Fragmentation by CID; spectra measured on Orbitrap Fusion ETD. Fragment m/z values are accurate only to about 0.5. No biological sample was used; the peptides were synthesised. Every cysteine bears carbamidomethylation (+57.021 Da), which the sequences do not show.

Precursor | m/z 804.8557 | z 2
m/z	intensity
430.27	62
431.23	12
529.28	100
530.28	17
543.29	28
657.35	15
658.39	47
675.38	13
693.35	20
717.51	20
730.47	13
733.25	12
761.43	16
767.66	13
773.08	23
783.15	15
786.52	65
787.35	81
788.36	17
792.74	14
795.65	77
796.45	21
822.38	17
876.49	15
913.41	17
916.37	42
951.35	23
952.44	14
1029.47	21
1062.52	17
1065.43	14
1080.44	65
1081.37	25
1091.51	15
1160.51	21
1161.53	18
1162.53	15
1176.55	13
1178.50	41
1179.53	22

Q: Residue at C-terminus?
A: Arginine, i.e. R.

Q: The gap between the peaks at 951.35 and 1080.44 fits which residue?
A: The residue mass of glutamate (E) is 129.04, which matches the gap of 129.09.

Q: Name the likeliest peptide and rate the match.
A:
1) SSEEFLEEEPEQR [99%]

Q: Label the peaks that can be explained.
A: 529.28: y4, 530.28: y4 isotope, 658.39: y5, 675.38: b6-H2O, 693.35: b6, 761.43: y12^2, 787.35: y6, 788.36: y6 isotope, 795.65: precursor-H2O^2, 822.38: b7, 916.37: y7, 951.35: b8, 952.44: b8 isotope, 1029.47: y8, 1062.52: b9-H2O, 1080.44: b9, 1081.37: b9 isotope, 1176.55: y9

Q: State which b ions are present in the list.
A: b6, b7, b8 and b9.

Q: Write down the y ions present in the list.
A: y4, y5, y6, y7, y8, y9 and y12.